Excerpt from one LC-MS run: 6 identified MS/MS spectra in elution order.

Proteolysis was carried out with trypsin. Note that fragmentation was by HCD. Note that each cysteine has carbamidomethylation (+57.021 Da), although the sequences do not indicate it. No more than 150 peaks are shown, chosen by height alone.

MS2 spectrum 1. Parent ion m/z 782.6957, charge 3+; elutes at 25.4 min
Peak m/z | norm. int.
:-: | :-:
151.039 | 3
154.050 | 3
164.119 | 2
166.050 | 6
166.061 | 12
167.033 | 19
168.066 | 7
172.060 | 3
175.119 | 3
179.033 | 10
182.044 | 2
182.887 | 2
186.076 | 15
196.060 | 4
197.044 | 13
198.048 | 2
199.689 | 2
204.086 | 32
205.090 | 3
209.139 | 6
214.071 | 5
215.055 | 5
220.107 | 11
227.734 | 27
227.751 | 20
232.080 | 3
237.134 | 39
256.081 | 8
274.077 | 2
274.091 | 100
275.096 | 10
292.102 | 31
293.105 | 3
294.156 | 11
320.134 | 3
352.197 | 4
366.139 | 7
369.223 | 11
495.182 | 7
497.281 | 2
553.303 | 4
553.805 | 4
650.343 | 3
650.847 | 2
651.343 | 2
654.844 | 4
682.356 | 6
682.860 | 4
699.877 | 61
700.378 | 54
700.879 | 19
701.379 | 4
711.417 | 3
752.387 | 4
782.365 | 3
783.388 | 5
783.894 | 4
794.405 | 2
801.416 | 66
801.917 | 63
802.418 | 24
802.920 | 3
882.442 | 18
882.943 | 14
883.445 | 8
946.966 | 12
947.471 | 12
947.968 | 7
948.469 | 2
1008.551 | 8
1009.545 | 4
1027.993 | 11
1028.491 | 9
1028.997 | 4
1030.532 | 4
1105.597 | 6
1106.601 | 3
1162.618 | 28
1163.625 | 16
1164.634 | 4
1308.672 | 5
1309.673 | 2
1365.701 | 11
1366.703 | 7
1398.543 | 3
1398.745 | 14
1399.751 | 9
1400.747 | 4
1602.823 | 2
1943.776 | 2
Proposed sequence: VHGPPAET(O-HexNAc1Hex1NeuAc2)LQPPR 0.90
Modified residues: O-linked sugar of composition HexNAc1Hex1NeuAc2 on T8
Calculated mass: 2345.0646 Da
Intensity explained: 68%
Assignments: 274.091 [ox NeuAc-H2O] | 801.416 [Y1²⁺] | 801.917 [Y1²⁺+i] | 699.877 [Y0²⁺] | 700.378 [Y0²⁺+i] | 237.134 [b(2)] | 204.086 [ox HexNAc] | 292.102 [ox NeuAc] | 1162.618 [y(11)] | 802.418 [Y1²⁺+2i] | 700.879 [Y0²⁺+2i] | 1163.625 [y(11)+i] | 186.076 [ox HexNAc-H2O] | 1398.745 [Y0] | 294.156 [b(3)] | 369.223 [y(3)] | 275.096 [ox NeuAc-H2O+i] | 1399.751 [Y0+i] | 1008.551 [y(9)] | 168.066 [ox HexNAc-2H2O] | 366.139 [ox HexHexNAc] | 1105.597 [y(10)] | 209.139 [a(2)] | 553.303 [y(10)²⁺] | 352.197 [y(3)-NH3] | 1164.634 [y(11)+2i] | 701.379 [Y0²⁺+3i] | 1400.747 [Y0+2i] | 553.805 [y(10)²⁺+i] | 1030.532 [b(10)] | 1009.545 [y(9)+i] | 293.105 [ox NeuAc+i] | 650.343 [y(12)²⁺] | 802.920 [Y1²⁺+3i] | 1106.601 [y(10)+i] | 711.417 [y(6)] | 205.090 [ox HexNAc+i] | 175.119 [y(1)] | 651.343 [y(12)²⁺+2i] | 650.847 [y(12)²⁺+i] | 497.281 [y(4)]

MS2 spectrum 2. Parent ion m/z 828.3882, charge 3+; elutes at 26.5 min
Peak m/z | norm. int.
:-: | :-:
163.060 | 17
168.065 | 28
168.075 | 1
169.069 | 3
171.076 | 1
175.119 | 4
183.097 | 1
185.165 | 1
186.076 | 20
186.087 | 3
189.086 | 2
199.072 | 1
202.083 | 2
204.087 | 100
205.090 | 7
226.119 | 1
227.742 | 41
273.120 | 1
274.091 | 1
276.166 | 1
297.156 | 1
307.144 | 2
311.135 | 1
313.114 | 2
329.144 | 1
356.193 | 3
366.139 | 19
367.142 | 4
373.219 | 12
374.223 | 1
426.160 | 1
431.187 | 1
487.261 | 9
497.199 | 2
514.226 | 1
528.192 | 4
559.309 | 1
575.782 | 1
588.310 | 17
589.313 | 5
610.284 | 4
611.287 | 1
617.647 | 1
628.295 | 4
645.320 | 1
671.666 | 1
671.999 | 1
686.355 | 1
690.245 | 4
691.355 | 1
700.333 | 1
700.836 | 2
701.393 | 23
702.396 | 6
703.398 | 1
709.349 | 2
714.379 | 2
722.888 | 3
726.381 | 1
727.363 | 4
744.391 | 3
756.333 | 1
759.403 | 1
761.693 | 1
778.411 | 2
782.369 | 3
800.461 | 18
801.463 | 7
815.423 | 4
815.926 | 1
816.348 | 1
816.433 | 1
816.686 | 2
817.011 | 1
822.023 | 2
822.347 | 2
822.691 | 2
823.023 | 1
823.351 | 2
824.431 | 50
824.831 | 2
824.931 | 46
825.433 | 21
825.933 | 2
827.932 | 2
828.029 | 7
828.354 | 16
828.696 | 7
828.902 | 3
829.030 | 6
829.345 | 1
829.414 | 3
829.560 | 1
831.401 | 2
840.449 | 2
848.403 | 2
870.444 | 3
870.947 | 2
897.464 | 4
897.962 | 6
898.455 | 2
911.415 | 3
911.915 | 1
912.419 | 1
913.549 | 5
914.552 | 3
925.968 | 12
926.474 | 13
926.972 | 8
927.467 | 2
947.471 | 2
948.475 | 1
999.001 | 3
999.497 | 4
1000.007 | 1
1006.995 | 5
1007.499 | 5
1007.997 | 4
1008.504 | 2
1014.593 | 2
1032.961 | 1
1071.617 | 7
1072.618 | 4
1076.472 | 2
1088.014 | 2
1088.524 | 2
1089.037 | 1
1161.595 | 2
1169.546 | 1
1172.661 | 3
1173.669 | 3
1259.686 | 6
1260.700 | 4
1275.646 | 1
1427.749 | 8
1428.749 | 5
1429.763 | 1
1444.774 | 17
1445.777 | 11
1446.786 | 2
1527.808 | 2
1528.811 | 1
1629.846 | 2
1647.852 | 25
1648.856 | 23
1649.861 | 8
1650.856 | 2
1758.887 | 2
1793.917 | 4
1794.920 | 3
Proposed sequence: AN(HexNAc2Hex3Fuc1)STGTLVITNPTR 0.90
Modified residues: an N-glycan of composition HexNAc2Hex3Fuc1 on N2
Calculated mass: 2482.1433 Da
Intensity explained: 75%
Assignments: 204.087 [ox HexNAc] | 824.431 [Y1²⁺] | 824.931 [Y1²⁺+i] | 168.065 [ox HexNAc-2H2O] | 1647.852 [Y1] | 701.393 [y(6)] | 1648.856 [Y1+i] | 825.433 [Y1²⁺+2i] | 186.076 [ox HexNAc-H2O] | 366.139 [ox HexHexNAc] | 800.461 [y(7)] | 588.310 [y(5)] | 1444.774 [Y0] | 926.474 [Y2²⁺+i] | 925.968 [Y2²⁺] | 373.219 [y(3)] | 1445.777 [Y0+i] | 487.261 [y(4)] | 1649.861 [Y1+2i] | 926.972 [Y2²⁺+2i] | 205.090 [ox HexNAc+i] | 801.463 [y(7)+i] | 1071.617 [y(10)] | 702.396 [y(6)+i] | 1259.686 [y(12)] | 897.962 [Y1+Fuc²⁺+i] | 913.549 [y(8)] | 589.313 [y(5)+i] | 1007.499 [Y3²⁺+i] | 1006.995 [Y3²⁺] | 1793.917 [Y1+Fuc] | 897.464 [Y1+Fuc²⁺] | 727.363 [b(8)-NH3] | 528.192 [ox Hex2HexNAc] | 1072.618 [y(10)+i] | 628.295 [b(7)-NH3] | 175.119 [y(1)] | 1260.700 [y(12)+i] | 1007.997 [Y3²⁺+2i] | 367.142 [ox HexHexNAc+i] | 999.497 [Y2+Fuc²⁺+i] | 356.193 [y(3)-NH3] | 1172.661 [y(11)] | 1794.920 [Y1+Fuc+i] | 169.069 [ox HexNAc-2H2O+i] | 722.888 [Y0²⁺] | 999.001 [Y2+Fuc²⁺] | 914.552 [y(8)+i] | 744.391 [b(8)] | 186.087 [b(2)] | 1173.669 [y(11)+i] | 1088.524 [Y4²⁺+i] | 1446.786 [Y0+2i] | 825.933 [Y1²⁺+3i] | 1014.593 [y(9)] | 1088.014 [Y4²⁺] | 202.083 [int NS] | 1008.504 [Y3²⁺+3i] | 840.449 [b(9)-NH3] | 927.467 [Y2²⁺+3i] | 189.086 [int ST] | 1650.856 [Y1+3i] | 671.999 [Y3³⁺+i] | 514.226 [b(6)-H2O] | 276.166 [y(2)] | 671.666 [Y3³⁺] | 171.076 [int ST-H2O] | 726.381 [b(8)-H2O] | 273.120 [b(3)] | 645.320 [b(7)] | 703.398 [y(6)+2i] | 1000.007 [Y2+Fuc²⁺+2i] | 168.075 [b(2)-H2O] | 617.647 [Y2³⁺] | 374.223 [y(3)+i] | 431.187 [b(5)]

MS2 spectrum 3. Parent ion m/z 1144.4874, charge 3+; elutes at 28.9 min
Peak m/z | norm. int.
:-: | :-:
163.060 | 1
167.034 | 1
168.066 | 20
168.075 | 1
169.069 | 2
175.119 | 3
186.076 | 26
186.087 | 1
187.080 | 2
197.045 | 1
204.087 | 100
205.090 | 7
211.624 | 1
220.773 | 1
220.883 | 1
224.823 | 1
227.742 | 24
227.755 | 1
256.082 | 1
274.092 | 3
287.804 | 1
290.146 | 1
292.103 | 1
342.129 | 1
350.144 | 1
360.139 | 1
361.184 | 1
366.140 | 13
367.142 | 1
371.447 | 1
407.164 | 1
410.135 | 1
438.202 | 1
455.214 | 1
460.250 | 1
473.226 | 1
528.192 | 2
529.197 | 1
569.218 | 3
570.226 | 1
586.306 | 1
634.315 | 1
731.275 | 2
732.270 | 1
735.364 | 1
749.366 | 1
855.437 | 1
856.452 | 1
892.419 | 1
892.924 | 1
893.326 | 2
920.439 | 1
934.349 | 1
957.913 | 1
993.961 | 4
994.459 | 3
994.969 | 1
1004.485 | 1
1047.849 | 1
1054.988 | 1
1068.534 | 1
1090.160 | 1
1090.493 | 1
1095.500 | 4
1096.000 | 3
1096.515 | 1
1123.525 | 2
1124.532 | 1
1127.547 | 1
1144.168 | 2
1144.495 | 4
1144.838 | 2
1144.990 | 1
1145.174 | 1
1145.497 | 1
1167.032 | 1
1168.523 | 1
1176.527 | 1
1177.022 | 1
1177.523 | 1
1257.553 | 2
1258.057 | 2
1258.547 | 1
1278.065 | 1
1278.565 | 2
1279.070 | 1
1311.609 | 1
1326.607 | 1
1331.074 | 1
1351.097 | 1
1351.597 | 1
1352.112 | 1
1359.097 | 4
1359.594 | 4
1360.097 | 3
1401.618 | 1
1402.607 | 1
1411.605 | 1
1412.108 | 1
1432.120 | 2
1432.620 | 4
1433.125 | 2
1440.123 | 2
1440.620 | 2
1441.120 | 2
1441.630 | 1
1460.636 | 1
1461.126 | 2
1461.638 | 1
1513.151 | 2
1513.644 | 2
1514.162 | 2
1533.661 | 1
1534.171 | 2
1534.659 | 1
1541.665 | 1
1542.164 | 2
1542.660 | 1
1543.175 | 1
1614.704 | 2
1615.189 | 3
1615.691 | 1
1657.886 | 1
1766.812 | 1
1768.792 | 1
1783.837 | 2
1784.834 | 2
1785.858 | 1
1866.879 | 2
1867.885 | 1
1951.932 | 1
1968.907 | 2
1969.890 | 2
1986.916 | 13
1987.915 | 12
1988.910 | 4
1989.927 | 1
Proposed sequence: EETLLYDNATSSVADR carrying about 1648 Da of N-glycan of unsettled composition 0.90
Assignments: 204.087 [ox HexNAc] | 186.076 [ox HexNAc-H2O] | 168.066 [ox HexNAc-2H2O] | 366.140 [ox HexHexNAc] | 1986.916 [Y1] | 1987.915 [Y1+i] | 205.090 [ox HexNAc+i] | 1988.910 [Y1+2i] | 993.961 [Y1²⁺] | 1095.500 [Y2²⁺] | 175.119 [y(1)] | 994.459 [Y1²⁺+i] | 1096.000 [Y2²⁺+i] | 1783.837 [Y0] | 528.192 [ox Hex2HexNAc] | 1784.834 [Y0+i] | 1258.057 [Y4²⁺+i] | 187.080 [ox HexNAc-H2O+i] | 1257.553 [Y4²⁺] | 169.069 [ox HexNAc-2H2O+i] | 735.364 [y(7)] | 634.315 [y(6)] | 367.142 [ox HexHexNAc+i] | 342.129 [b(3)-H2O] | 455.214 [b(4)-H2O] | 361.184 [y(3)] | 186.087 [int NA] | 1989.927 [Y1+3i] | 529.197 [ox Hex2HexNAc+i] | 994.969 [Y1²⁺+2i]

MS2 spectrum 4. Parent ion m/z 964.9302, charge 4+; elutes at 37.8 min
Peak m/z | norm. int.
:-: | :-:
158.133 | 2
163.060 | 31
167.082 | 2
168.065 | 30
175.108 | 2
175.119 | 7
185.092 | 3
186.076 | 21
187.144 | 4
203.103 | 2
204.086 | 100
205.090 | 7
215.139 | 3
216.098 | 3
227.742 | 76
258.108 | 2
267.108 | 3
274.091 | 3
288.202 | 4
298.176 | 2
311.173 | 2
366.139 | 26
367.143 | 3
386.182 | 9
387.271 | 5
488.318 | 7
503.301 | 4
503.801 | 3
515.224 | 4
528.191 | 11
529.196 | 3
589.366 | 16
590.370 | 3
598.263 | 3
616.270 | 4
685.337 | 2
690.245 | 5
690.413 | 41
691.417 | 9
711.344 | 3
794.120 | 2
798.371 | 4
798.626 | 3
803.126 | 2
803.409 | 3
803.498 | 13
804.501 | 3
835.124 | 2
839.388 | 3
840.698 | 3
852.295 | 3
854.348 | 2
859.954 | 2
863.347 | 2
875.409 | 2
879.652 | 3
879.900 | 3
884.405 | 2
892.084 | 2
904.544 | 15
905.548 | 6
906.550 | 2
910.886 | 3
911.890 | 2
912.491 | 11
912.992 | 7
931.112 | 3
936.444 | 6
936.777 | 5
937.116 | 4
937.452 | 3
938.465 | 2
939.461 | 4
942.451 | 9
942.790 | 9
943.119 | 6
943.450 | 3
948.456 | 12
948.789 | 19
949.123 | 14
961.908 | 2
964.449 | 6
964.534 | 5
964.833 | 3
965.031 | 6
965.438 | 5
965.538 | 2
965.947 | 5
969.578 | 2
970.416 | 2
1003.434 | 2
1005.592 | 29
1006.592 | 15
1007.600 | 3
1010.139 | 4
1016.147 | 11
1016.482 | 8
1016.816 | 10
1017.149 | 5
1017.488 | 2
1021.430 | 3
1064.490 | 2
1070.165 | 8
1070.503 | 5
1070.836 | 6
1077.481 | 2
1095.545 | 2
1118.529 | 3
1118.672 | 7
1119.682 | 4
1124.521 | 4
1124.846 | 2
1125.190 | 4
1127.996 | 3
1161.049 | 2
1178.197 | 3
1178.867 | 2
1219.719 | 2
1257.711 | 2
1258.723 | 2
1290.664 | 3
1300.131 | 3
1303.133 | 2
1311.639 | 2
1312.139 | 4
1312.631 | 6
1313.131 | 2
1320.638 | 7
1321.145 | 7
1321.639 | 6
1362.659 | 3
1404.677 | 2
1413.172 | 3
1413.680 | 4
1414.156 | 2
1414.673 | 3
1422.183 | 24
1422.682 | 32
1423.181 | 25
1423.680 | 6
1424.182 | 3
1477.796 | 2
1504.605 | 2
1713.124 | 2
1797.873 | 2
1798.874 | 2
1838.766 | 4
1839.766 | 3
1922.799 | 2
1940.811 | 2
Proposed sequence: TFHETLN(HexNAc2Hex5)CCGSNTLTTLTTTVLR 0.90
Modified residues: an N-glycan of composition HexNAc2Hex5 on N7
Calculated mass: 3855.6912 Da
Intensity explained: 64%
Assignments: 204.086 [ox HexNAc] | 690.413 [y(6)] | 1422.682 [Y1²⁺+i] | 168.065 [ox HexNAc-2H2O] | 1005.592 [y(9)] | 366.139 [ox HexHexNAc] | 1423.181 [Y1²⁺+2i] | 1422.183 [Y1²⁺] | 186.076 [ox HexNAc-H2O] | 948.789 [Y1³⁺+i] | 589.366 [y(5)] | 904.544 [y(8)] | 1006.592 [y(9)+i] | 949.123 [Y1³⁺+2i] | 803.498 [y(7)] | 948.456 [Y1³⁺] | 1016.147 [Y2³⁺] | 528.191 [ox Hex2HexNAc] | 1016.816 [Y2³⁺+2i] | 691.417 [y(6)+i] | 386.182 [b(3)] | 1016.482 [Y2³⁺+i] | 1070.165 [Y3³⁺] | 1118.672 [y(10)] | 205.090 [ox HexNAc+i] | 175.119 [y(1)] | 488.318 [y(4)] | 1321.145 [Y0²⁺+i] | 1320.638 [Y0²⁺] | 1070.836 [Y3³⁺+2i] | 905.548 [y(8)+i] | 1423.680 [Y1²⁺+3i] | 1321.639 [Y0²⁺+2i] | 1070.503 [Y3³⁺+i] | 1017.149 [Y2³⁺+3i] | 387.271 [y(3)] | 515.224 [b(4)] | 616.270 [b(5)] | 288.202 [y(2)] | 1119.682 [y(10)+i] | 503.301 [y(9)²⁺] | 187.144 [int TL-CO] | 804.501 [y(7)+i] | 910.886 [b(16)-NH3²⁺] | 267.108 [int HE] | 711.344 [b(6)-H2O] | 1007.600 [y(9)+2i] | 185.092 [int TT-H2O] | 1178.197 [Y5³⁺] | 590.370 [y(5)+i] | 367.143 [ox HexHexNAc+i] | 216.098 [int NT] | 215.139 [int TL] | 598.263 [b(5)-H2O] | 529.196 [ox Hex2HexNAc+i] | 503.801 [y(9)²⁺+i] | 175.108 [int TT-CO] | 203.103 [int TT] | 906.550 [y(8)+2i] | 1504.605 [b(13)-H2O] | 1798.874 [y(16)+i] | 1219.719 [y(11)] | 1797.873 [y(16)] | 1003.434 [b(8)]

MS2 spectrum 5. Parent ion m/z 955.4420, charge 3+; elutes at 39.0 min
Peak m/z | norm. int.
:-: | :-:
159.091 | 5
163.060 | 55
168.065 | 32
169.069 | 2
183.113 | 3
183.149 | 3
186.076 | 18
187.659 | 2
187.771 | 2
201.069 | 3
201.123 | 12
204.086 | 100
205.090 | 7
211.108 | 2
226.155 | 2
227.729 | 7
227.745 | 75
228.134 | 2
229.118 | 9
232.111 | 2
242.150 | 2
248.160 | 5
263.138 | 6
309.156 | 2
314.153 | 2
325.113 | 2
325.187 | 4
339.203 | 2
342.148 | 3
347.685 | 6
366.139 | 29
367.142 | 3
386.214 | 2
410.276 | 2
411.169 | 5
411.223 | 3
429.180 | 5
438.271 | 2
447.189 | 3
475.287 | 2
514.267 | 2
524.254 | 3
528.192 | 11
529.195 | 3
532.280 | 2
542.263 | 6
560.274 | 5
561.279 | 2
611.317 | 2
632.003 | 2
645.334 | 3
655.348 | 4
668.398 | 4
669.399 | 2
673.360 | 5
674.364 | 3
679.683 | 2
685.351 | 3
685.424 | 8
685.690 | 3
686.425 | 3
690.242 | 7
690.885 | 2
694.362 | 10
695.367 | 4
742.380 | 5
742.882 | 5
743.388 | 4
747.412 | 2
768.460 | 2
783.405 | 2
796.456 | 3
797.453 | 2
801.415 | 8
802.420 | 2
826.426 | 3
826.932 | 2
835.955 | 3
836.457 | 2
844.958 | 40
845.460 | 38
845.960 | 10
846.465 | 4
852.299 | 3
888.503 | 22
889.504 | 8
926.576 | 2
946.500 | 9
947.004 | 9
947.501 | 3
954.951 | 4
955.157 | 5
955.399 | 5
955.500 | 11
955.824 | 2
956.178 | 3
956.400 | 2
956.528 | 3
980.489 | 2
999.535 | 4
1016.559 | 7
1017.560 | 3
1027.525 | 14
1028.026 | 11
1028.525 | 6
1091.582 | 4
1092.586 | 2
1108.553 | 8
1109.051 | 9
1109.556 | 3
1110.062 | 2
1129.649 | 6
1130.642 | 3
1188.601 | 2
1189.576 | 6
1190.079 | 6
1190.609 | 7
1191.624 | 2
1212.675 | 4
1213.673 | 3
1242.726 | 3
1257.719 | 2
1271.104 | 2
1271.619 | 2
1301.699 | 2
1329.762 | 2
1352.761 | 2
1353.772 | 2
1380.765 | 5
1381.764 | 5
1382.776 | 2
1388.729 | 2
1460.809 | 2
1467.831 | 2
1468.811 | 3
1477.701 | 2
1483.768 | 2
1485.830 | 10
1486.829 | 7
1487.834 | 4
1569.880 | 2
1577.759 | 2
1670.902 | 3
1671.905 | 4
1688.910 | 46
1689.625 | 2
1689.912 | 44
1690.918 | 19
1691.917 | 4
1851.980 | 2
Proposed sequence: EVMSLLQPLN(HexNAc2Hex6)ITK 0.90
Modified residues: an N-glycan of composition HexNAc2Hex6 on N10
Calculated mass: 2863.3029 Da
Intensity explained: 58%
Assignments: 204.086 [ox HexNAc] | 1688.910 [Y1] | 1689.912 [Y1+i] | 844.958 [Y1²⁺] | 845.460 [Y1²⁺+i] | 168.065 [ox HexNAc-2H2O] | 366.139 [ox HexHexNAc] | 1690.918 [Y1+2i] | 186.076 [ox HexNAc-H2O] | 1027.525 [Y3²⁺] | 201.123 [a(2)] | 1028.026 [Y3²⁺+i] | 528.192 [ox Hex2HexNAc] | 845.960 [Y1²⁺+2i] | 1485.830 [Y0] | 229.118 [b(2)] | 947.004 [Y2²⁺+i] | 946.500 [Y2²⁺] | 685.424 [y(6)] | 801.415 [b(7)] | 205.090 [ox HexNAc+i] | 1486.829 [Y0+i] | 1189.576 [Y5²⁺] | 542.263 [b(5)-H2O] | 1028.525 [Y3²⁺+2i] | 1190.079 [Y5²⁺+i] | 429.180 [b(4)-H2O] | 673.360 [b(6)] | 560.274 [b(5)] | 248.160 [y(2)] | 1691.917 [Y1+3i] | 668.398 [y(6)-NH3] | 846.465 [Y1²⁺+3i] | 655.348 [b(6)-H2O] | 1487.834 [Y0+2i] | 325.187 [int PLN] | 947.501 [Y2²⁺+2i] | 367.142 [ox HexHexNAc+i] | 796.456 [y(7)-NH3] | 685.351 [Y3³⁺] | 674.364 [b(6)+i] | 529.195 [ox Hex2HexNAc+i] | 685.690 [Y3³⁺+i] | 447.189 [b(4)] | 342.148 [b(3)-H2O] | 686.425 [y(6)+i] | 802.420 [b(7)+i] | 532.280 [a(5)] | 438.271 [int PLNI] | 339.203 [int LQP] | 211.108 [b(2)-H2O] | 783.405 [b(7)-H2O] | 228.134 [int LN] | 169.069 [ox HexNAc-2H2O+i] | 475.287 [y(4)] | 242.150 [int LQ] | 561.279 [b(5)+i] | 669.399 [y(6)-NH3+i] | 1257.719 [y(11)] | 797.453 [y(7)-NH3+i]

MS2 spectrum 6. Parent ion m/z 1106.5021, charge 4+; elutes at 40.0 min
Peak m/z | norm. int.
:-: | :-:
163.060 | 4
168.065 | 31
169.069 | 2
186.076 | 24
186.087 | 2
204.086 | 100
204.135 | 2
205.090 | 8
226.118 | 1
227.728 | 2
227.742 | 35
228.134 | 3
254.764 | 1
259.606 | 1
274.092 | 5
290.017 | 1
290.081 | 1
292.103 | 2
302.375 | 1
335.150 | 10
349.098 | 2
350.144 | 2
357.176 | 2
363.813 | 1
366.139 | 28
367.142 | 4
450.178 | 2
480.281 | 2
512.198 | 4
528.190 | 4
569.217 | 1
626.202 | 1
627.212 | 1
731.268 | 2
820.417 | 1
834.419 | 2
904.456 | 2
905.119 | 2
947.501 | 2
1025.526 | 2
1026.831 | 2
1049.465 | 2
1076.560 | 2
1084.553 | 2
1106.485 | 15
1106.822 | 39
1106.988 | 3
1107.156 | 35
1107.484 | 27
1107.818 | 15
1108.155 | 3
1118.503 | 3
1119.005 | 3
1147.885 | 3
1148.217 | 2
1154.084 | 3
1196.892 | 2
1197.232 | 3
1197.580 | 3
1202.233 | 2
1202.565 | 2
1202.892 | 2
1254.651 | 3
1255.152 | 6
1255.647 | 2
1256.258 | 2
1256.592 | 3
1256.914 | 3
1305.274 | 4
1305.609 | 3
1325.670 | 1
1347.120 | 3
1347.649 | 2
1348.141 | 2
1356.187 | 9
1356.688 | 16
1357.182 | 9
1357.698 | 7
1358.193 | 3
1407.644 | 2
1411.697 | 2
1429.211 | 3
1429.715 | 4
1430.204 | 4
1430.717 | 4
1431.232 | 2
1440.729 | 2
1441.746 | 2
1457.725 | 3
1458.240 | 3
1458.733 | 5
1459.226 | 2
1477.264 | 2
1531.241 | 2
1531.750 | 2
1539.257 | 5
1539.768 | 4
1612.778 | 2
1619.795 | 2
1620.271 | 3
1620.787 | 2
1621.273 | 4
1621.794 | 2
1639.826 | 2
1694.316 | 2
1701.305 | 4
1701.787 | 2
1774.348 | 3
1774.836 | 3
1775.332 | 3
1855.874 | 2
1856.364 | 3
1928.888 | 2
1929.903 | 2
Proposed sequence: VQEVLNGTEVNLQHLTALVDCR, glycosylated (about 1915 Da of glycan, composition uncertain) 0.90
Assignments: 204.086 [ox HexNAc] | 168.065 [ox HexNAc-2H2O] | 366.139 [ox HexHexNAc] | 186.076 [ox HexNAc-H2O] | 1356.688 [Y1²⁺+i] | 335.150 [y(2)] | 1356.187 [Y1²⁺] | 1357.182 [Y1²⁺+2i] | 205.090 [ox HexNAc+i] | 1255.152 [Y0²⁺+i] | 1429.715 [Y1+Fuc²⁺+i] | 367.142 [ox HexHexNAc+i] | 1430.204 [Y1+Fuc²⁺+2i] | 528.190 [ox Hex2HexNAc] | 1430.717 [Y1+Fuc²⁺+3i] | 512.198 [ox HexHexNAcFuc] | 1457.725 [Y2²⁺] | 1429.211 [Y1+Fuc²⁺] | 1254.651 [Y0²⁺] | 228.134 [b(2)] | 450.178 [y(3)] | 904.456 [y(16)-H2O²⁺] | 1619.795 [Y4²⁺] | 1255.647 [Y0²⁺+2i] | 357.176 [b(3)] | 1084.553 [y(9)] | 169.069 [ox HexNAc-2H2O+i] | 947.501 [y(8)] | 834.419 [y(7)] | 1076.560 [y(19)²⁺]